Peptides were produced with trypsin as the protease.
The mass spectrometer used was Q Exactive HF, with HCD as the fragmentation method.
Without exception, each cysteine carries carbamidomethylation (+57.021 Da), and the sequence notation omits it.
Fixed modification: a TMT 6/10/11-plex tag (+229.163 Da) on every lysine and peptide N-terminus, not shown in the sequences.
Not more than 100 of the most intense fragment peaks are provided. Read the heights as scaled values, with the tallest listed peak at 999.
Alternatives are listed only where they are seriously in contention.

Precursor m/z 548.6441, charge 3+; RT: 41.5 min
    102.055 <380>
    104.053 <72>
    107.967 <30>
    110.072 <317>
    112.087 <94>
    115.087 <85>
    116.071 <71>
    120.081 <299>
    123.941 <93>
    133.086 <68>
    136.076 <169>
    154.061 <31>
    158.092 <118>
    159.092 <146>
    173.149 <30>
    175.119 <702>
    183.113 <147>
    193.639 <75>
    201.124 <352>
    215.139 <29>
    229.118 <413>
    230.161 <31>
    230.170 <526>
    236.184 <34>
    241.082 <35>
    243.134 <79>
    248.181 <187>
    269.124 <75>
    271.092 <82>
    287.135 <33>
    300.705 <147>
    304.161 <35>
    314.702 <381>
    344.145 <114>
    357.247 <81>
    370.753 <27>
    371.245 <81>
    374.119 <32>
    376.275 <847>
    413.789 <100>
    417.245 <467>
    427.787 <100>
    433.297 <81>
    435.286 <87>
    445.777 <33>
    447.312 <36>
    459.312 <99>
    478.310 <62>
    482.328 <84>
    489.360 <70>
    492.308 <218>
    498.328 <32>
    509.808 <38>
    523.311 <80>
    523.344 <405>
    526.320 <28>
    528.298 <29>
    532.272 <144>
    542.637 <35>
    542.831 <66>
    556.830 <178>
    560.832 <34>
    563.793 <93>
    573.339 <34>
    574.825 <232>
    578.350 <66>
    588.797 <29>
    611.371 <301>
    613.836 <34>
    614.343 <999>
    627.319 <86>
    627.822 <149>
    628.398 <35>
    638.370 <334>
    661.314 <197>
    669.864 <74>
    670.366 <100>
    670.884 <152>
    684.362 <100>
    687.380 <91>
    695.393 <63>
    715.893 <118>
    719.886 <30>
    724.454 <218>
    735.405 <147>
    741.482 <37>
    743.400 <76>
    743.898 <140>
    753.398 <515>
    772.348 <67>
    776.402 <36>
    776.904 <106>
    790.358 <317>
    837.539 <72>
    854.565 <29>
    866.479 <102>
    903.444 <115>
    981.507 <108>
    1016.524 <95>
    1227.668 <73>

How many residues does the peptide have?
11 amino acid residues.

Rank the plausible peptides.
RIQ(deam)LLEEDLER (near certain, 98%)

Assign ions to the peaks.
E immonium (102.055) | R-NH3 immonium (112.087) | y1-NH3 (158.092) | y1 (175.119) | b1++ (193.639) | whole tag (230.170) | y2-NH3 (287.135) | y2 (304.161) | b3++ (314.702) | b4++ (371.245) | internal-EED (374.119) | y3 (417.245) | b5++ (427.787) | b2-NH3 (482.328) | b6++ (492.308) | y4 (532.272) | prec-H2O+++ (542.637) | b7++ (556.830) | b3-NH3 (611.371) | b8++ (614.343) | b3 (628.398) | y5 (661.314) | b9++ (670.884) | b4-NH3 (724.454) | b10++ (735.405) | b4 (741.482) | y6-H2O (772.348) | y6 (790.358) | b5-NH3 (837.539) | b5 (854.565) | y7 (903.444) | y8 (1016.524) | b8 (1227.668)

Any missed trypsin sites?
Yes; the enzyme missed 1, after R1.

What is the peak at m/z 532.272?
For m/z 532.272, the assignment is y4: the last 4 residues (DLER), charge 1+.

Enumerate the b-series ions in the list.
b1, b3, b4, b5, b6, b7, b8, b9 and b10.